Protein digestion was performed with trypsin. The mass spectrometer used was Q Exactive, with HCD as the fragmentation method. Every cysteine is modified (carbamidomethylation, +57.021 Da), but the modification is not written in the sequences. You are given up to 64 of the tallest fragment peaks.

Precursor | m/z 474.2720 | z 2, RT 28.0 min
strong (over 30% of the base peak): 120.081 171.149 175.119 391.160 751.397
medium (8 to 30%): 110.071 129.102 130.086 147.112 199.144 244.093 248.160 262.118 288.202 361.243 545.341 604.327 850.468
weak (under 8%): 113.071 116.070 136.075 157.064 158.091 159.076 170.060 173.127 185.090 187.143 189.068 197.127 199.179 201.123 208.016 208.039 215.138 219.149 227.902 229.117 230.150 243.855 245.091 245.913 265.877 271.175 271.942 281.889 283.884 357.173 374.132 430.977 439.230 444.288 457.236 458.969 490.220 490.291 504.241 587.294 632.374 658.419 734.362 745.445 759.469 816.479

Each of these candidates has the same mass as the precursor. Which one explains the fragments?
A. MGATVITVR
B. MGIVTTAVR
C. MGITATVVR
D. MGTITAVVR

D fits best.

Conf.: very strong
Labelled peaks: {"y1-NH3": 158.091, "y1": 175.119, "b2": 189.068, "a3": 262.118, "y4": 444.288, "b5": 504.241, "y5": 545.341, "y6": 658.419, "y7": 759.469, "y8": 816.479}